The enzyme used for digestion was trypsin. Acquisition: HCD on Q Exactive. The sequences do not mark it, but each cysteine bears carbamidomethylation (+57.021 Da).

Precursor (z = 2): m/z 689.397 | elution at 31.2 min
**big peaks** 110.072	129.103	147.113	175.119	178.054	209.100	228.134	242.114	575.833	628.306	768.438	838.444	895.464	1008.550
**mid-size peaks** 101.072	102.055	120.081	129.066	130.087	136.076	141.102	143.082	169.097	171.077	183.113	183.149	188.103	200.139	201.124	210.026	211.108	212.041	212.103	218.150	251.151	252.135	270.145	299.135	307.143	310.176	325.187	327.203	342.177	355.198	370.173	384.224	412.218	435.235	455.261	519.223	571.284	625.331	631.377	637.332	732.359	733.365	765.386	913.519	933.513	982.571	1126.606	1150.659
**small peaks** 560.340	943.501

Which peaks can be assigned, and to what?
y1 +K (147.113) | y2 +A (218.150) | y6 (560.340) | y7 +A (631.377) | y8 +H (768.438) | y10 +TL (982.571) | y12 +PA (1150.659) | y12++ (575.833) | b2 +LN (228.134) | b3 +P (325.187) | y1-H2O (129.103) | y1-NH3 (130.087) | y2-NH3 (201.124) | b2-NH3 (211.108) | a2 (200.139) | internal PAT-H2O (252.135) | internal PAT (270.145) | H immonium (110.072)

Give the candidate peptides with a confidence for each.
LNPATLHAVTAAAK
Estimated probability: 99%
Competing matches: nothing close